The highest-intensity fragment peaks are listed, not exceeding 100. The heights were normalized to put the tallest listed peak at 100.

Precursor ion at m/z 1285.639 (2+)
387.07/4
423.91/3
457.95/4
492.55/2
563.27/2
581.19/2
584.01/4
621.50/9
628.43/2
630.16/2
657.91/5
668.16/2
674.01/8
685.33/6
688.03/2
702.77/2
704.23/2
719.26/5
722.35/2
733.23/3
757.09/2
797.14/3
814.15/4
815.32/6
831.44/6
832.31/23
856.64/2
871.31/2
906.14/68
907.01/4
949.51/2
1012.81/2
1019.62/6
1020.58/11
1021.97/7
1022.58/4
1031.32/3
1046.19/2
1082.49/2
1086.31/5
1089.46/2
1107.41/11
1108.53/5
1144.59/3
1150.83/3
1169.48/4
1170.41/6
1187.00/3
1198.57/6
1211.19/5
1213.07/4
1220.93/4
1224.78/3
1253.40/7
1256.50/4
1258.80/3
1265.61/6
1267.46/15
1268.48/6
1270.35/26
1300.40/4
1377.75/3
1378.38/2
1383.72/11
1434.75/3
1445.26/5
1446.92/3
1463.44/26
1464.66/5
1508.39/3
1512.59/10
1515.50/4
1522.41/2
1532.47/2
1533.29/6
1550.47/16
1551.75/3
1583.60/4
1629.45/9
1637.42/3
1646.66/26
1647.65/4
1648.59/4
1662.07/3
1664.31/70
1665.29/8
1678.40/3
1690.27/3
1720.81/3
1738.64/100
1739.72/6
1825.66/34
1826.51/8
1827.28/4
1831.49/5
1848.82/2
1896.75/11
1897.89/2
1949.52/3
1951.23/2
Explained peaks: 621.50 is y5+, 704.23 is y6-H2O+, 722.35 is y6+, 814.15 is b8-H2O+, 815.32 is b8-NH3+, 832.31 is b8+, 906.14 is y8+, 907.01 is y8+ isotope, 1020.58 is y9+, 1107.41 is y10+, 1108.53 is y10+ isotope, 1169.48 is b11-H2O+, 1170.41 is b11-NH3+, 1253.40 is y11-NH3+, 1270.35 is y11+, 1300.40 is b12+, 1383.72 is y12+, 1463.44 is b13+, 1512.59 is y13+, 1532.47 is b14-H2O+, 1550.47 is b14+, 1646.66 is b15-H2O+, 1664.31 is b15+, 1665.29 is b15+ isotope, 1738.64 is y15+, 1739.72 is y15+ isotope, 1825.66 is y16+, 1826.51 is y16+ isotope, 1848.82 is b17+, 1896.75 is y17+, 1897.89 is y17+ isotope
Best match: GVIEQFASPEEIYSNPSTEFVAR - good, 90%
Formula: C115H172N28O39; Bonds covered: 11 of 22; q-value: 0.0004; Source protein: Putative spermidine/putrescine transport system ATP-binding protein (C8U37_11316, A0A2T5IIE2); Order not fixed by the main ion series: G1-F6, P9-E10, P16-S17, E19-R23

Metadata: The sample was obtained from Trichococcus patagoniensis. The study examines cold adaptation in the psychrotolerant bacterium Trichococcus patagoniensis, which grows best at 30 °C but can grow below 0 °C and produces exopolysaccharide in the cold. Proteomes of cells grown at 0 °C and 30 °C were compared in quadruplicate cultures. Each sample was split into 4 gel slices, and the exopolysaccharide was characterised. Sample conditions: strain: DSM 18806T; material: cells; treatment: growth at 30 °C; extract: French press lysate, in-gel tryptic digest; fraction: gel slice c. Protease: trypsin. Note that the data were acquired on LTQ Orbitrap with CID fragmentation. Low-resolution MS/MS; allow 0.5 m/z on fragment masses.